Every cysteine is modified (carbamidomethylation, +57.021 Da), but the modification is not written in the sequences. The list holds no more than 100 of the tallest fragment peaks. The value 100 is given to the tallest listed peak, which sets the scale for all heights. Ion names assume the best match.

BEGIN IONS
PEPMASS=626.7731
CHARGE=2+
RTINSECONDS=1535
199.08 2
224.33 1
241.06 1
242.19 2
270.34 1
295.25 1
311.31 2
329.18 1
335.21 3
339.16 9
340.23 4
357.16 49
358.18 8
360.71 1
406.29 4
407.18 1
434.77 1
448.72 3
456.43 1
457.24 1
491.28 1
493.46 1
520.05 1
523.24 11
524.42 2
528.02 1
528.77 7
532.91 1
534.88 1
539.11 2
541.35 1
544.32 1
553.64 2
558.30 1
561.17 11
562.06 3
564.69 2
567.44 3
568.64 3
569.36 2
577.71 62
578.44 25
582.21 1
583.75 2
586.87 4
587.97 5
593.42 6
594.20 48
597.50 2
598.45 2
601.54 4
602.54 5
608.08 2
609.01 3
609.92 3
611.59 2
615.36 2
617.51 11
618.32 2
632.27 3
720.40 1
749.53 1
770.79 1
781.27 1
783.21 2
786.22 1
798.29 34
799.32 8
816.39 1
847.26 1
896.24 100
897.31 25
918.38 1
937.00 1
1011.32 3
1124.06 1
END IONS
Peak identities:
| m/z | ion |
|---|---|
| 335.21 | y2 |
| 339.16 | b3-H2O |
| 357.16 | b3 |
| 358.18 | b3 13C |
| 406.29 | y3 |
| 407.18 | y3 13C |
| 448.72 | y7++ |
| 523.24 | b5-H3PO4 |
| 524.42 | b5-H3PO4 13C |
| 577.71 | precursor-H3PO4++ |
| 615.36 | y5-NH3 |
| 617.51 | precursor-H2O++ |
| 632.27 | y5 |
| 798.29 | y7-H3PO4 |
| 896.24 | y7 |
| 897.31 | y7 13C |
| 1011.32 | y8 |
What it could be:
1) KLDPS[+79.9663]PEACR [very high]
Molecular formula: C48H82N15O20PS; Calculated mass: 1251.5319 Da; Precursor error: -0.2 ppm; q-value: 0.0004; Source protein: Protein phosphatase Slingshot homolog 2 (Ssh2, Q5SW75); Protein positions: 1202-1211; Protein's organism: Mus musculus; Neutral mass: 1251.532 Da; Order not shown by the fragments: K1-L2, P4-S5, P6-E7, C9-R10

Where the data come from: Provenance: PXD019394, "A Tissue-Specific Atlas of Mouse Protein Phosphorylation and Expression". Taxon: Mus musculus. Part of a tissue atlas of mouse protein expression and phosphorylation across nine tissues. These runs hold brain protein expression profiled by GeLC-MS, with 12 gel slices, and testis phosphoproteome profiled by SCX fractionation and IMAC enrichment, with 12 fractions each injected twice. Conditions of this sample: run type: fraction series; material: testis; extract: phosphopeptides, SCX-IMAC enrichment; fraction: 11. Proteolysis was carried out with trypsin. Spectra from LTQ Orbitrap, fragmentation method CID. Expect fragment mass errors of up to 0.5 m/z.